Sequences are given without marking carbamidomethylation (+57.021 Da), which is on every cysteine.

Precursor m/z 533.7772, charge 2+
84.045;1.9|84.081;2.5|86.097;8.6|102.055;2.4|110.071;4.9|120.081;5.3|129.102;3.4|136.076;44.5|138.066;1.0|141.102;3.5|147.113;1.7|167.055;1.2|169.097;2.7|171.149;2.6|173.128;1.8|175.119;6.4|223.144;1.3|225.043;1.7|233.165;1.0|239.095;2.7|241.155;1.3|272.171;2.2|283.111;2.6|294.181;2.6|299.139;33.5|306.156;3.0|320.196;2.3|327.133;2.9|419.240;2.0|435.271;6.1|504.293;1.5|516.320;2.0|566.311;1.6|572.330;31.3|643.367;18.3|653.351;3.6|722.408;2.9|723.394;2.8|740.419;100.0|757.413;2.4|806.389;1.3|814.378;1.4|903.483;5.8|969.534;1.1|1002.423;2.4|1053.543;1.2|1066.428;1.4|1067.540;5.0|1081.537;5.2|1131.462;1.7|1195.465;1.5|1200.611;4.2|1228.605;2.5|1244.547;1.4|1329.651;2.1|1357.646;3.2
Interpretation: YYPAHLFR
Confidence: almost certain
PTMs: none | Molecular formula: C53H71N13O11 | Calculated mass: 1065.5396 Da | Intensity explained: 77% | Bond coverage: 6 of 7 | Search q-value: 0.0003 | Precursor neutral mass: 1065.540 Da | Order not fixed by the main ion series: L6-F7
Marked peaks: [(740.419, "y6"), (136.076, "Y immonium"), (299.139, "a2"), (572.330, "y4"), (643.367, "y5"), (86.097, "L/I immonium"), (175.119, "y1"), (435.271, "y3"), (903.483, "y7"), (120.081, "F immonium"), (110.071, "H immonium"), (141.102, "PA-CO internal"), (306.156, "PAH internal"), (327.133, "b2"), (723.394, "y6-NH3"), (169.097, "PA internal"), (419.240, "PAHL internal"), (566.311, "PAHLF internal")]

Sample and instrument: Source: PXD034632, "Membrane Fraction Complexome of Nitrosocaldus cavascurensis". The sample derives from Candidatus Nitrosocaldus cavascurensis. Cleaved with trypsin. Instrument: Q Exactive HF. Multiply charged fragments may be listed at their singly charged m/z, since the data were charge-deconvoluted.